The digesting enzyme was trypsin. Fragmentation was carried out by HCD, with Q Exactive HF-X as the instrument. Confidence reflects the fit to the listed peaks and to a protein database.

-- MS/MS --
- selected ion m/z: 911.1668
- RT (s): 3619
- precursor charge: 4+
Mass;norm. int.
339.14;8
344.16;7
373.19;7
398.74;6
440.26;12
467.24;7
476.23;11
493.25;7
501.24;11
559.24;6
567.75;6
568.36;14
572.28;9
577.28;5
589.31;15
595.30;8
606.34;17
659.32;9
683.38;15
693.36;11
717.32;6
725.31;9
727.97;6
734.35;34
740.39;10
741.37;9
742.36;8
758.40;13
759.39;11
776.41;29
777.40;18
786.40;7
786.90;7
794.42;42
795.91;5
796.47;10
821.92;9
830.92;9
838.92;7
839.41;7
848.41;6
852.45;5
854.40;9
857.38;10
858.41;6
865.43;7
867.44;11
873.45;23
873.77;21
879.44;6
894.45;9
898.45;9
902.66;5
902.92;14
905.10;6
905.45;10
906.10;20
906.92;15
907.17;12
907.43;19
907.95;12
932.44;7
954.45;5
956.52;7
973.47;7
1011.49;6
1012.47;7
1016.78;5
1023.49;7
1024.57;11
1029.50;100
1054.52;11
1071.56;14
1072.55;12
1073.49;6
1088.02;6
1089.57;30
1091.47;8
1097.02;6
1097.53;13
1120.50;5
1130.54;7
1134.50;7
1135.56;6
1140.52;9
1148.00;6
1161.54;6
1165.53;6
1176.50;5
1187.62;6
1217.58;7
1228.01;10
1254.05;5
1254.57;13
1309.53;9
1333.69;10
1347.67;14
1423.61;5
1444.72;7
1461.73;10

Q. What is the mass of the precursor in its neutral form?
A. 3640.638 Da, found by subtracting 1.00728 from the m/z and multiplying the difference by 4.

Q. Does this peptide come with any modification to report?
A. Modifications to report: none.

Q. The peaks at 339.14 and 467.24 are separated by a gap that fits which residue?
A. The gap amounts to 128.10; the matching residue is lysine (K) at residue mass 128.09.

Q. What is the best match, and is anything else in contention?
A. SHNKQFDNYGEEFTMHDTIGCYLDIDKGHVK (0.99)

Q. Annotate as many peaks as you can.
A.
mz,ion
683.38,y6
906.92,p-NH3 4+
568.36,y5
1347.67,y12
1254.57,y22 2+
907.17,p-NH3 4+ M+1
440.26,y4
1024.57,y9
796.47,y7
857.38,b7
1228.01,b21 2+
725.31,b12 2+
898.45,y16-H2O 2+
1309.53,b22 2+
595.30,b5
742.36,b6
1091.47,b18 2+
339.14,b3
838.92,y15 2+
1134.50,b9
1023.49,y18 2+
467.24,b4
1217.58,y21-NH3 2+
1088.02,y19-H2O 2+
567.75,b9 2+
1148.00,b19 2+
1161.54,y20 2+
1187.62,y10
1097.02,y19 2+
727.97,b18 3+
398.74,y7 2+
559.24,b9-NH3 2+
1176.50,b20 2+
577.28,b5-H2O
1423.61,b24 2+